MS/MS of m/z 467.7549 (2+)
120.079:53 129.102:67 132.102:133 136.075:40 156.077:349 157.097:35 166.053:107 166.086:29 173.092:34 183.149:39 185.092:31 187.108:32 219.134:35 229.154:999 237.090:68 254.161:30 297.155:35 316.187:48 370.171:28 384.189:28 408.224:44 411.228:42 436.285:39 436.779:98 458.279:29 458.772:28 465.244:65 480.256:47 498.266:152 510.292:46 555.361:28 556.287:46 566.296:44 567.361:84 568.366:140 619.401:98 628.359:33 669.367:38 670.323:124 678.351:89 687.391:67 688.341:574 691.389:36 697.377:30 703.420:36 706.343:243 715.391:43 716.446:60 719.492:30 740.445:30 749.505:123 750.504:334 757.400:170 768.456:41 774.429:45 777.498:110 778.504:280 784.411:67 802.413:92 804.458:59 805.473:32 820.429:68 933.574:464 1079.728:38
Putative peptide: [-17.0265]-QPKAGPGSPL
ID confidence: 99%
Chemical formula: C42H67N11O13
Monoisotopic mass: 933.4920 Da
Mass error: +3.5 ppm
Share of listed intensity explained: 28%
Bonds covered: 5 of 9
Protein: Tyrosine-protein phosphatase non-receptor type 6 (PTPN6, P29350)
Taxon: Homo sapiens
Precursor neutral mass: 933.495 Da
Identified fragments: 132.10 [y(1)]; 229.15 [y(2)]; 316.19 [y(3)]; 408.22 [b(4)]; 465.24 [b(5)]; 688.34 [b(8)-H2O]

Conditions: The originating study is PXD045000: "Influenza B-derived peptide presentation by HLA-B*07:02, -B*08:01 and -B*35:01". Derived from Homo sapiens. Sample details: strain: C1R.B*07:02; material: B-lymphoblastoid cells; genotype: transfected with HLA-B*07:02; treatment: uninfected; extract: HLA class I peptides immunopurified with W6/32 antibody; fraction: pool 8. No digest: the peptides were measured without adding a protease. Spectra were acquired on Q Exactive.